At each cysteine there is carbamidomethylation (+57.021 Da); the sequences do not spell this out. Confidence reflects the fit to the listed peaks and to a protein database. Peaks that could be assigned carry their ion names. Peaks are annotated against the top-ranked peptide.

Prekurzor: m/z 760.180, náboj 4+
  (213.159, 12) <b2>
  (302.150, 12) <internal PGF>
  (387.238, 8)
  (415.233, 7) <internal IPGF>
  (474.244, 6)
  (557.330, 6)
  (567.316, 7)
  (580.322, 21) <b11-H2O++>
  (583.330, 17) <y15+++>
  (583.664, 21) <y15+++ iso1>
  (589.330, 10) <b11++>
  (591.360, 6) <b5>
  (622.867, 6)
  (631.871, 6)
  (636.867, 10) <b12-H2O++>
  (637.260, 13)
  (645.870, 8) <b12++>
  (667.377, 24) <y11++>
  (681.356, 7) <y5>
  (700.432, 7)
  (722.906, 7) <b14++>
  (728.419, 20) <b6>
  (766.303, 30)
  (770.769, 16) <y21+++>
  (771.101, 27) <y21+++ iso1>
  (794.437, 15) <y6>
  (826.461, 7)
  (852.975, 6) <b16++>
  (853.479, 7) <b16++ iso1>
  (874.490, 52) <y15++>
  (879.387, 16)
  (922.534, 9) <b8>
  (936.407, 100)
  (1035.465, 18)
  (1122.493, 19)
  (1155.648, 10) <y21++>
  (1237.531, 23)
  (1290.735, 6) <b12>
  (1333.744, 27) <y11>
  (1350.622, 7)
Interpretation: VILHQHPPGPTIPGFLPNSLKLETYLR
Estimated confidence: strong, 90%
PTMs: none; Chemical formula: C143H225N37O36; Calculated monoisotopic mass: 3036.6913 Da; Protein: Failed axon connections homolog (NEMVEDRAFT_v1g98829, A7RZI7); Protein positions: 1-27
Likely co-fragmented peptide: GILDSVGIESDMER (2+), giving 637.260 (y5) | 766.303 (y6) | 879.387 (y7) | 936.407 (y8) | 1237.531 (y11) | 1350.622 (y12)

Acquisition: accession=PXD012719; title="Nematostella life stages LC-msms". Species of origin: Nematostella vectensis. The sample was digested using trypsin. Recorded with HCD fragmentation (instrument: Q Exactive).